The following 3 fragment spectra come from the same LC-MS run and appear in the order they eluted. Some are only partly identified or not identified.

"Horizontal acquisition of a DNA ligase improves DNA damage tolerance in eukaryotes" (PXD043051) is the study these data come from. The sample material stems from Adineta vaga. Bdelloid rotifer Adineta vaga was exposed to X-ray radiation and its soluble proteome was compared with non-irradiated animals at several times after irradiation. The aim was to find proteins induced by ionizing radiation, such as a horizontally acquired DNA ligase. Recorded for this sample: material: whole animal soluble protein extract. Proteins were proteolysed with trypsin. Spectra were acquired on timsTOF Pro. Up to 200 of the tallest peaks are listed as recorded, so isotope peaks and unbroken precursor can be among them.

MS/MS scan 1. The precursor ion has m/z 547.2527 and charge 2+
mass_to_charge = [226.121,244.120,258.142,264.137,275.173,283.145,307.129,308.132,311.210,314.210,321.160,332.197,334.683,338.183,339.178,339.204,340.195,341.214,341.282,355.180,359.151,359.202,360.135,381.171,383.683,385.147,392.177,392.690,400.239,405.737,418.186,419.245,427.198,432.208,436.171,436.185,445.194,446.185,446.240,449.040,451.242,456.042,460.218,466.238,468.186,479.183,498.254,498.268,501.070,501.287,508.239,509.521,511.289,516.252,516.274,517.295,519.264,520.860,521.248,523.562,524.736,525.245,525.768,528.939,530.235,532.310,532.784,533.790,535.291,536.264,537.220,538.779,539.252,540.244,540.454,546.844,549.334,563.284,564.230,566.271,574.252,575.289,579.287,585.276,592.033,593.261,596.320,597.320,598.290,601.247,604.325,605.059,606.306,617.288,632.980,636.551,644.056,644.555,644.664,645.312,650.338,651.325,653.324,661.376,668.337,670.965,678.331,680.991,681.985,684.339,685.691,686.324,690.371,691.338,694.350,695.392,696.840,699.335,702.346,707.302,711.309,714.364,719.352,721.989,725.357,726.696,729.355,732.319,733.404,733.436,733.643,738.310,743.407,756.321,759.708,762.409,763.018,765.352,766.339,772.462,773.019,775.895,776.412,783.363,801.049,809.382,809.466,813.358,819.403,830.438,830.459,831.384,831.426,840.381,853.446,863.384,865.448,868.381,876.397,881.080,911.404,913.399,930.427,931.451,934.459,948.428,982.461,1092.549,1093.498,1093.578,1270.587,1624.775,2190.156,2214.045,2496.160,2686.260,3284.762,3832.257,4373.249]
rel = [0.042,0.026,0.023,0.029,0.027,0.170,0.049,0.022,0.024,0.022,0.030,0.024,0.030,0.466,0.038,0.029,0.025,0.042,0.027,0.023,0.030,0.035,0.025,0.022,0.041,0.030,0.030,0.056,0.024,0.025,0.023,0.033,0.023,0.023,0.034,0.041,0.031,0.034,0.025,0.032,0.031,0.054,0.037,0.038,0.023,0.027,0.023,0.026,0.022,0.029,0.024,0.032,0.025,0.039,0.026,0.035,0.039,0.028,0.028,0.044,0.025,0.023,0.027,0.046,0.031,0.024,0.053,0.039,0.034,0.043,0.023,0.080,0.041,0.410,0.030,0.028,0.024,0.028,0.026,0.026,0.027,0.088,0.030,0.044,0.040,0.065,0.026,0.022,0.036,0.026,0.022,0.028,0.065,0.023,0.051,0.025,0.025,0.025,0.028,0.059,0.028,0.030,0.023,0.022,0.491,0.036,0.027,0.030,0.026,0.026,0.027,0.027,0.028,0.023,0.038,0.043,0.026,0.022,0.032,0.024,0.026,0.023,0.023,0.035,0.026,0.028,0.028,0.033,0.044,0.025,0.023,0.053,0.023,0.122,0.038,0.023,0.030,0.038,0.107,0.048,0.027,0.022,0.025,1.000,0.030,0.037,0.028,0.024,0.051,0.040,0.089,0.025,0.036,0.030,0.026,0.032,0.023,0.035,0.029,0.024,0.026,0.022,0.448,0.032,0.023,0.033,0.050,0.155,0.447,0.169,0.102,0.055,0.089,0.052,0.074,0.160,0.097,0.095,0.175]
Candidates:
* YFDKSDYR (prob. 95%)
Formula: C50H68N12O16 | Matched intensity: 38% | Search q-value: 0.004
Fragment assignments: 283.145 is a2 | 321.160 is y2-NH3 | 338.183 is y2 | 436.185 is y3-NH3 | 540.244 is y4 | 668.337 is y5 | 738.310 is b6-H2O | 756.321 is b6 | 765.352 is y6-H2O | 766.339 is y6-NH3 | 783.363 is y6 | 913.399 is y7-NH3 | 930.427 is y7 | 1093.498 is precursor

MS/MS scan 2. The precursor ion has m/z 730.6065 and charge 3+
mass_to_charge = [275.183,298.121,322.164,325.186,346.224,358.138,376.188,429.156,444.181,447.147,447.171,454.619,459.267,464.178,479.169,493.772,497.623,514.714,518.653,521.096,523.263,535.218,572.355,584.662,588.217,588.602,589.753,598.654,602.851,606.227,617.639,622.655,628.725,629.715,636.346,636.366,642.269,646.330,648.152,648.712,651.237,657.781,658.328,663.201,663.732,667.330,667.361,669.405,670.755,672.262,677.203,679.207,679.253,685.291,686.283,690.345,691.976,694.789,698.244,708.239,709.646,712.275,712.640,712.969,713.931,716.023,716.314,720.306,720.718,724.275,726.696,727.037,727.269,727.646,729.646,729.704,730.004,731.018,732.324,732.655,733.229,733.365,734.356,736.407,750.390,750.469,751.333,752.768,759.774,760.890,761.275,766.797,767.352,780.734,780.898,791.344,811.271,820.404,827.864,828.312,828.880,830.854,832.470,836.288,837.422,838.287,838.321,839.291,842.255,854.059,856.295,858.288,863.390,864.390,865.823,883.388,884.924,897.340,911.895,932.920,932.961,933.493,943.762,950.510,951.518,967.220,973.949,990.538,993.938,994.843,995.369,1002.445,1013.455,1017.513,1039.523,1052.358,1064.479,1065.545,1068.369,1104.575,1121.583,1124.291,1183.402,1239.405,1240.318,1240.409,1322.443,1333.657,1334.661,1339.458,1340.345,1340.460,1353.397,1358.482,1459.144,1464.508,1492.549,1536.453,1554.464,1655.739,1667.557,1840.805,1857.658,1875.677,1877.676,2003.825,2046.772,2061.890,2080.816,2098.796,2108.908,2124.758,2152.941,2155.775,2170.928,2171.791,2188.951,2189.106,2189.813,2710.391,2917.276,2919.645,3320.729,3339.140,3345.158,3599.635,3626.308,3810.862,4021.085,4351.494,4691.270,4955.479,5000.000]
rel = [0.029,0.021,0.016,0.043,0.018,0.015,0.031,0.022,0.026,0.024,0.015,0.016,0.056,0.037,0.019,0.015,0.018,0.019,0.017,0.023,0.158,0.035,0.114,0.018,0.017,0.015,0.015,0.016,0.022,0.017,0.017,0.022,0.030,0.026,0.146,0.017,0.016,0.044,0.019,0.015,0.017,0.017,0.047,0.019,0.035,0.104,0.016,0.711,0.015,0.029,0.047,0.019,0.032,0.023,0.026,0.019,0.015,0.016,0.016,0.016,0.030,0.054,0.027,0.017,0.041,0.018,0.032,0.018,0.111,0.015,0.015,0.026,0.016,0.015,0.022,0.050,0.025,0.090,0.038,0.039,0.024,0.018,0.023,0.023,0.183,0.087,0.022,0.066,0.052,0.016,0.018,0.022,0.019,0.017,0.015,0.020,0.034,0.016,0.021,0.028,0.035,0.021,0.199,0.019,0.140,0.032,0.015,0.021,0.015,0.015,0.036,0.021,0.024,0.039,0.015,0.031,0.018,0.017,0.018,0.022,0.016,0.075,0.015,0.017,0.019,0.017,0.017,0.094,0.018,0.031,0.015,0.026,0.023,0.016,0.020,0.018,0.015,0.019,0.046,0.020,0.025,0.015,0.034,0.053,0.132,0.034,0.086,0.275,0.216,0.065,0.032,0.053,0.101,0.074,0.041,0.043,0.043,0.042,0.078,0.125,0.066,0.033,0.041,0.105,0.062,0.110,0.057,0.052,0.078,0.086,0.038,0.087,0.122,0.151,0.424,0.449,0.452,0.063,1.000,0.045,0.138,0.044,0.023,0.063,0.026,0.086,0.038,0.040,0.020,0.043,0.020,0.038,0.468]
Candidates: none found

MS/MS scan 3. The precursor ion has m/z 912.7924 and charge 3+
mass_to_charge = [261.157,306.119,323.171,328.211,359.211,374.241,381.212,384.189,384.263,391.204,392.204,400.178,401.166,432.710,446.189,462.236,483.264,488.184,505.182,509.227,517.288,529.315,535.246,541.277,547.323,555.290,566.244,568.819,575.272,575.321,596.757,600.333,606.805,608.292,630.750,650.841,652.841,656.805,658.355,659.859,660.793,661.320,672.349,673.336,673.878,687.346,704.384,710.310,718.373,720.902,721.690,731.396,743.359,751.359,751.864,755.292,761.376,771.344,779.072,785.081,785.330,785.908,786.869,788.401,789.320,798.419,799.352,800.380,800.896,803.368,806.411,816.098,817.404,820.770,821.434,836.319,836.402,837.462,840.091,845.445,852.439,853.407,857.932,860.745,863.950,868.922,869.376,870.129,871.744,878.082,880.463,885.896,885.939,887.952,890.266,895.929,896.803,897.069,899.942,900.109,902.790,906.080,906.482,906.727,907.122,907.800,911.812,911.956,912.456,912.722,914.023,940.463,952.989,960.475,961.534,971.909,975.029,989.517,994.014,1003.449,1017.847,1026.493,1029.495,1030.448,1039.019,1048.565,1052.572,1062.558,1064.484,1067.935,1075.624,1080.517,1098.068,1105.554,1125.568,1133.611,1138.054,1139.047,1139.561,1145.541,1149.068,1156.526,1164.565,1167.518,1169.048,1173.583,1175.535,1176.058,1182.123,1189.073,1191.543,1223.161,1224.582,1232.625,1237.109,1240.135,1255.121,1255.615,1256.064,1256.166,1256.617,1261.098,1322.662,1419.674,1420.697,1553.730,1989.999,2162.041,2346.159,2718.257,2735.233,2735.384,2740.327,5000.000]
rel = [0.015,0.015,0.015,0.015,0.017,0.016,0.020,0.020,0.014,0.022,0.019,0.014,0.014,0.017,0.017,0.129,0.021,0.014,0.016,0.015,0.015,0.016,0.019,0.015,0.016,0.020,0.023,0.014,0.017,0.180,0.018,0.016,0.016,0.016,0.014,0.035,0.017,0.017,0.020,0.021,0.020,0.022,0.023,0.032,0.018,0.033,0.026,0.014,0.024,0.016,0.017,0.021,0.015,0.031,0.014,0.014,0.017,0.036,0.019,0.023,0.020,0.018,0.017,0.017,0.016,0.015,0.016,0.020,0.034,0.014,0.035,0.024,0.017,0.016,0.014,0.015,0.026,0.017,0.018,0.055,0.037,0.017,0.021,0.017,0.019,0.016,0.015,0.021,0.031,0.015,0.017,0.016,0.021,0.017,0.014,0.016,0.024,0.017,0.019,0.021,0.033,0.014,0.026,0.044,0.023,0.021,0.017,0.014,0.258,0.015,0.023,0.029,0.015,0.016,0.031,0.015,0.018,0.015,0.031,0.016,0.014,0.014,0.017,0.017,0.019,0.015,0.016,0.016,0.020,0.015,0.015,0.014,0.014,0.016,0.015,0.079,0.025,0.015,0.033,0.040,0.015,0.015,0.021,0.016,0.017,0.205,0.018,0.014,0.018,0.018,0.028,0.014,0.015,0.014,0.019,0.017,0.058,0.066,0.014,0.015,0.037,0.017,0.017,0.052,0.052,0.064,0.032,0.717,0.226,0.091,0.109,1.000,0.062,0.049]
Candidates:
* NLYAIPGLDYVAHEDVIPYTSTER (prob. 90%)
Formula: C124H186N30O40 | Matched intensity: 28% | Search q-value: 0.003
Fragment assignments: 391.204 is b3 | 462.236 is b4 | 547.323 is a5 | 575.272 is y5-H2O | 575.321 is b5 | 800.380 is y14-NH3 2+ | 836.402 is b15 2+ | 853.407 is y7 | 885.939 is b16 2+ | 907.122 is precursor-NH3 3+ | 940.463 is b9-NH3 | 1138.054 is y20 2+ | 1164.565 is y21-H2O 2+ | 1173.583 is y21 2+ | 1255.121 is y22 2+ | 1255.615 is y22 2+ isotope | 2162.041 is y19 | 2346.159 is y21